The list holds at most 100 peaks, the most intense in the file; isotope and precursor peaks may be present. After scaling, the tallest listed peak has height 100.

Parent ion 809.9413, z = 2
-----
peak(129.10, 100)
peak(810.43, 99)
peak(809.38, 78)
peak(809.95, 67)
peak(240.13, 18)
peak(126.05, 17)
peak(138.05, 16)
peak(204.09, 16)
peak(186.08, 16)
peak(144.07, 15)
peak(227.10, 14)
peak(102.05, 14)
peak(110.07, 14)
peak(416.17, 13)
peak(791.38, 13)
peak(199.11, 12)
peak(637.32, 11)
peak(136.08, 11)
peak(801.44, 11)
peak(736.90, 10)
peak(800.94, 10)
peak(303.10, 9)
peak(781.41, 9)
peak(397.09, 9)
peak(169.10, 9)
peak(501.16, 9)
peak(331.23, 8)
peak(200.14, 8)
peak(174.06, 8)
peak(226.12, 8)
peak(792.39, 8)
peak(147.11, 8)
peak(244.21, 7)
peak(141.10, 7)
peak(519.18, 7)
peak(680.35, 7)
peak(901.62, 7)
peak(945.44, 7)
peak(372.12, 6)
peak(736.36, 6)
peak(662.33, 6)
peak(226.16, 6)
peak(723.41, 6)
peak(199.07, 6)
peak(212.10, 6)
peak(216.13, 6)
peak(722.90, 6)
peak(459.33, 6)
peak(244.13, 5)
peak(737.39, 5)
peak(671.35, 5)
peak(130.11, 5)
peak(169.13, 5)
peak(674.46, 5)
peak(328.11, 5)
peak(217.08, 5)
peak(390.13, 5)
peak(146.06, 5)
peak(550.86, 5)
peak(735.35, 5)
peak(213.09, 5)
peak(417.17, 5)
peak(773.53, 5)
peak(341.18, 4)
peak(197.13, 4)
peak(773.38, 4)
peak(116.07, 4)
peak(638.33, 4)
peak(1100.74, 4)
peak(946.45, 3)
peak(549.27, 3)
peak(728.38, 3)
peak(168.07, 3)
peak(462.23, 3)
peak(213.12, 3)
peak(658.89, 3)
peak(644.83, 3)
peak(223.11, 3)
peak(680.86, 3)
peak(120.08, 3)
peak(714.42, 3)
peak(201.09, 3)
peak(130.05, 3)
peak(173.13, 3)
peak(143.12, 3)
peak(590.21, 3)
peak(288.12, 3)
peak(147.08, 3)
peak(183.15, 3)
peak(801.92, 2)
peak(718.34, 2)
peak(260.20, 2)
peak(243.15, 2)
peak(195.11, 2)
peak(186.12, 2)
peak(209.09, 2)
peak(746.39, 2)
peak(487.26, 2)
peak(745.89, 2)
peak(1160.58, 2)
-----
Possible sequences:
  (+42.01)-MESEAQKVSKKALK (secure, 99%)
Modifications: acetylation on the N-terminus
Chemical formula: C69H123N19O23S
Monoisotopic mass: 1617.8760 Da
Matched intensity: 38%
Bonds covered: 12 of 13
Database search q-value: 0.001
From protein: Citrate transport protein (LOC113467266, A0A3Q0ISB1)
Location: 1-14
Observed mass: 1617.868 Da
Marked peaks: 147.11 = y(1) +K, 260.20 = y(2) +L, 331.23 = y(3) +A, 459.33 = y(4) +K, 674.46 = y(6) +SK, 773.53 = y(7) +V, 901.62 = y(8) +K, 550.86 = y(10)^2 +AQ, 658.89 = y(12)^2 +SE, 723.41 = y(13)^2 +E, 174.06 = b(1) +(+42.01)-M, 303.10 = b(2) +E, 390.13 = b(3) +S, 519.18 = b(4) +E, 590.21 = b(5) +A, 945.44 = b(8) +QKV, 1160.58 = b(10) +SK, 644.83 = b(11)^2 +K, 680.35 = b(12)^2 +A, 736.90 = b(13)^2 +L, 129.10 = y(1)-H2O, 714.42 = y(13)-H2O^2, 372.12 = b(3)-H2O, 501.16 = b(4)-H2O, 671.35 = b(12)-H2O^2, 728.38 = b(13)-NH3^2, 146.06 = a(1), 800.94 = precursor-H2O^2, 801.44 = precursor-NH3^2, 809.95 = precursor^2, 288.12 = int(SEA), 102.05 = imm(E), 130.11 = y(1)-H2O iso1, 680.86 = b(12)^2 iso1, 946.45 = b(8) iso1

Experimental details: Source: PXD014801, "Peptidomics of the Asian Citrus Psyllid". The sample under study is from Diaphorina citri. Digestion protocol: none (no protease). Measurements were performed with Orbitrap Fusion Lumos as the instrument.